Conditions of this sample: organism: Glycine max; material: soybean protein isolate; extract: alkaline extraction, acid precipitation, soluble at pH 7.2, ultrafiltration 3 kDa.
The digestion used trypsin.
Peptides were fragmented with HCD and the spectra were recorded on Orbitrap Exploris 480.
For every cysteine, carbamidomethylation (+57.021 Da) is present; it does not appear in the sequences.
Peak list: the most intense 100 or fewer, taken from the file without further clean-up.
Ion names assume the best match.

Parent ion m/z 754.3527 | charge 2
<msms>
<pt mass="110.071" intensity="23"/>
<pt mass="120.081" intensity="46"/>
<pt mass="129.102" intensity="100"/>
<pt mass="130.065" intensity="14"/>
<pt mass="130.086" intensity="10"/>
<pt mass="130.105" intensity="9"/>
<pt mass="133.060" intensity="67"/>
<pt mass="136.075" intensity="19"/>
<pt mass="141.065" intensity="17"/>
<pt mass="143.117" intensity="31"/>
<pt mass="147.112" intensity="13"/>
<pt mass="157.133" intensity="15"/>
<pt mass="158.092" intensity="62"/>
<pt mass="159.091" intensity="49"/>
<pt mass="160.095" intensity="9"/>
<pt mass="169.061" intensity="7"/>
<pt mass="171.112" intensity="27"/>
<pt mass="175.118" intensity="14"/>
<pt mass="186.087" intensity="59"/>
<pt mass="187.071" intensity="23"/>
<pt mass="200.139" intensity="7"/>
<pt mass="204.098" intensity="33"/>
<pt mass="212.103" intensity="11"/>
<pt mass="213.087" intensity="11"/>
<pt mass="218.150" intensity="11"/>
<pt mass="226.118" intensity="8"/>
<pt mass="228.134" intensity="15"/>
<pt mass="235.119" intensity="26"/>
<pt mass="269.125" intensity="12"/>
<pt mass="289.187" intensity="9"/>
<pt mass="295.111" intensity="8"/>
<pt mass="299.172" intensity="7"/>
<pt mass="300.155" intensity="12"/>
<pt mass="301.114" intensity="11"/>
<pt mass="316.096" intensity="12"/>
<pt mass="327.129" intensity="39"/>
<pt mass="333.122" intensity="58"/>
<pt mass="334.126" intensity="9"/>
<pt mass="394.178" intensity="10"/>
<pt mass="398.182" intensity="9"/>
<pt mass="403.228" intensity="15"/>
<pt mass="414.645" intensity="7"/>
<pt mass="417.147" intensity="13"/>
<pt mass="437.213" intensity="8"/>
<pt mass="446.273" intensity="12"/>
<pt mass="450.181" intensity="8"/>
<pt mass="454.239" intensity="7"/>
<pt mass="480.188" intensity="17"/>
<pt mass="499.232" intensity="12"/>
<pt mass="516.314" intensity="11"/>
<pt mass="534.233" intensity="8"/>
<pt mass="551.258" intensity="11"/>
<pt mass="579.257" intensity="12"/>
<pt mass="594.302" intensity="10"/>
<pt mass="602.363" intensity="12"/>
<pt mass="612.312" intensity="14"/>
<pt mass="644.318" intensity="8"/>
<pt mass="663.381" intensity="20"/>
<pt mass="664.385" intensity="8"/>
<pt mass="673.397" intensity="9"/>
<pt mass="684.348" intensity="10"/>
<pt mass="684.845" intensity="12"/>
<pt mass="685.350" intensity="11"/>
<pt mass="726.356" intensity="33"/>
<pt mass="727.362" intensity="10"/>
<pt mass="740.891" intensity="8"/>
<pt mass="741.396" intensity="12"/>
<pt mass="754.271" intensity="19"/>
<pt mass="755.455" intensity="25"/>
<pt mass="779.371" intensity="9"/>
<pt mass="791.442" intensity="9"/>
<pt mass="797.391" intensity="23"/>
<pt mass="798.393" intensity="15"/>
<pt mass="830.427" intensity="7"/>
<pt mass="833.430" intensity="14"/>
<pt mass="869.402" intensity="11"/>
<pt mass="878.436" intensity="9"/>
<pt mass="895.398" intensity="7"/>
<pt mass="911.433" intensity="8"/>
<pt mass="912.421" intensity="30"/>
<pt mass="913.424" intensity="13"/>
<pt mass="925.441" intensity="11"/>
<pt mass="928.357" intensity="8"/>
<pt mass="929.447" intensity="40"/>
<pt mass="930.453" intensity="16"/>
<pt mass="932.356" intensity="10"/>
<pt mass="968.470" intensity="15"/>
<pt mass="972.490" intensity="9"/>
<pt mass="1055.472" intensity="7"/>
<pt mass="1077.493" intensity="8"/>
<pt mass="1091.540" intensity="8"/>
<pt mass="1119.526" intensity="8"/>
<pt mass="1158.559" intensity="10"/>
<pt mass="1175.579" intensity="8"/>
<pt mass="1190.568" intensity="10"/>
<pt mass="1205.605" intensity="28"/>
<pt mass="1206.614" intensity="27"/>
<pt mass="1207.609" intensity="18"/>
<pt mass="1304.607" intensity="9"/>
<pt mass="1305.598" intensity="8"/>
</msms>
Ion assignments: 133.060 y1, 204.098 y2, 929.447 y8, 1175.579 y10, 186.087 b2, 333.122 b3, 480.188 b4, 579.257 b5, 1190.568 b10, 1304.607 b11, 187.071 y2-NH3, 301.114 y3-NH3, 911.433 y8-H2O, 912.421 y8-NH3, 1158.559 y10-NH3, 169.061 b2-NH3, 269.125 b3-CH4SO, 316.096 b3-NH3, 612.312 b6-CH4SO, 398.182 b7-H2O++, 158.092 a2, 299.172 internal LNA, 394.178 internal M[Oxidation]FV, 499.232 internal PHYT, 726.356 internal PHYTLN, 110.071 immonium H, 120.081 immonium F, 136.075 immonium Y, 334.126 b3 isotope, 727.362 internal PHYTLN isotope, 913.424 y8-NH3 isotope, 930.453 y8 isotope
Best hit: NAM[Oxidation]FVPHYTLNAN
ID confidence: 0.99
Modified residues: oxidation on M3; Elemental formula: C67H98N18O20S; Monoisotopic mass: 1506.6925 Da; Intensity explained: 42%; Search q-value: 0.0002; Organism: Glycine max; Order not fixed by the main ion series: N1-A2, P6-L10